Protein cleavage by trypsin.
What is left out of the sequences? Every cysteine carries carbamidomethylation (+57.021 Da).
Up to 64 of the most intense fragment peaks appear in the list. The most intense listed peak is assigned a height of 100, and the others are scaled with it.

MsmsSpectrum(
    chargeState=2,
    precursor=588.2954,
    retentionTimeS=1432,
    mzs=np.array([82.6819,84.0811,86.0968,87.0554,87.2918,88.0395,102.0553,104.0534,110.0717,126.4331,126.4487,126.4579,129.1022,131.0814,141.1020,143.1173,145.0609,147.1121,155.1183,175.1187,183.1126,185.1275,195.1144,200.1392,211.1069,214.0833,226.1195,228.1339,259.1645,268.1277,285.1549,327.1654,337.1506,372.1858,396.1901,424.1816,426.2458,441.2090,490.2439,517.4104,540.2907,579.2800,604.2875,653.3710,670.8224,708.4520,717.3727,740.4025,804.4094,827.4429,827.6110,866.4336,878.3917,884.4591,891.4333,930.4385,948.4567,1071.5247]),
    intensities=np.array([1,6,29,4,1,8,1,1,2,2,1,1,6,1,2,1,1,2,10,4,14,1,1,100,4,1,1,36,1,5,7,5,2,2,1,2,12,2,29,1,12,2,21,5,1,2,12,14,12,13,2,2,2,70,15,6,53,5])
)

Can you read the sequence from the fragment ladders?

The precursor at m/z 588.2954 with charge 2+ has a neutral mass of 1174.576 Da.

Start at 19.018 (water plus a proton) and follow the y series from the C-terminus:
y1 175.1187: +156.1009 = R
y 490.2439: +315.1252 = possibly E + W
y 604.2875: +114.0436 = N
y 717.3727: +113.0852 = L/I
y 804.4094: +87.0367 = S
y 891.4333: +87.0239 = S
y 948.4567: +57.0234 = G
Step from the final y ion to the whole peptide (MH+): 227.13 = possibly A + R, or L/I + N, or Q + V

b ladder (N-terminus first), start = proton (1.007):
b2 228.1339: +227.1266 = possibly A + R, or L/I + N, or Q + V
b3 285.1549: +57.0210 = G
b4 372.1858: +87.0309 = S
b 930.4385: +558.2527 = a gap that this step does not resolve
Delta (MH+ - H2O - last b): 227.13 = possibly A + R, or L/I + N, or Q + V

Joining the ladders at b 930.4385 and y 490.2439: 244.09 = possibly M(+15.99) + P
Joining the ladders at b 930.4385 and y 175.1187: 71.03 = A

That gives [227.1266 Da]GSSLN[244.09 Da]AR; these steps do not settle the rest. Mass does not tell L from I, so L stands for either.

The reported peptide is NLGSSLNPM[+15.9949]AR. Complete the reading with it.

227.1266 = NL (calculated 227.127)
244.09 = PM[+15.9949] (calculated 244.088)
The peptide's calculated mass is 1174.576 Da.

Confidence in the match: near certain, 99%
Peak annotations: y1 = 175.1187; y4 = 490.2439; y5 = 604.2875; y6 = 717.3727; y7 = 804.4094; y8 = 891.4333; y9 = 948.4567; b2 = 228.1339; b3 = 285.1549; b4 = 372.1858; b9 = 930.4385; y4-CH4SO = 426.2458; y5-CH4SO = 540.2907; y6-CH4SO = 653.3710; y7-CH4SO = 740.4025; y9-CH4SO = 884.4591; b2-NH3 = 211.1069; b3-NH3 = 268.1277; b5-H2O = 441.2090; b9-CH4SO = 866.4336; a1 = 87.0554; a2 = 200.1392; internal GS = 145.0609; Imm-L/I = 86.0968; Imm-M = 104.0534